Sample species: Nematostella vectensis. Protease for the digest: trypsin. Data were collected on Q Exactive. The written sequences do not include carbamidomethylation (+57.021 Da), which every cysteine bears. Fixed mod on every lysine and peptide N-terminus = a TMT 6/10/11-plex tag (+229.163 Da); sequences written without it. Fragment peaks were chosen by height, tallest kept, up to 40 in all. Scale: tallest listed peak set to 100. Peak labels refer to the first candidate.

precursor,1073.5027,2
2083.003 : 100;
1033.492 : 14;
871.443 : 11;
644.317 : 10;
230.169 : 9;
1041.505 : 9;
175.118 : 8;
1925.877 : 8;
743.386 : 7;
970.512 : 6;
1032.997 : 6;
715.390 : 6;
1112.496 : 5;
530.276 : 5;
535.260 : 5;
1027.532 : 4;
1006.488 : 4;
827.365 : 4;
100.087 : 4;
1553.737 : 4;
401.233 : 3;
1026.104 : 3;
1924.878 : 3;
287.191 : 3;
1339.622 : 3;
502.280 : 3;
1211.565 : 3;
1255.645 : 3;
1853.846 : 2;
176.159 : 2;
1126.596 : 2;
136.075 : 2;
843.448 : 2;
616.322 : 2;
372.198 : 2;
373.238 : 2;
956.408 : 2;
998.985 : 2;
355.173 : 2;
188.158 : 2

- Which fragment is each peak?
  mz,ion
175.118,y1
287.191,b1
401.233,b2
530.276,b3
644.317,b4
743.386,b5
871.443,b6
970.512,b7
1027.532,b8
1126.596,b9
1255.645,b10
372.198,y3-CH4SO
535.260,y4-CH4SO
827.365,y6-CH4SO
956.408,y7-CH4SO
1112.496,y9-CH4SO
1211.565,y10-CH4SO
1339.622,y11-CH4SO
373.238,a2
502.280,a3
616.322,a4
715.390,a5
843.448,a6
1041.505,precursor-CH4SO 2+
136.075,immonium Y
230.169,whole tag

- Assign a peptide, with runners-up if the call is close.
  GNENVQVGVEYEYNM[+15.9949]R
Estimated confidence: 99%

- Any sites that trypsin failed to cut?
  The peptide contains none.

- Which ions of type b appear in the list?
  b1, b2, b3, b4, b5, b6, b7, b8, b9 and b10.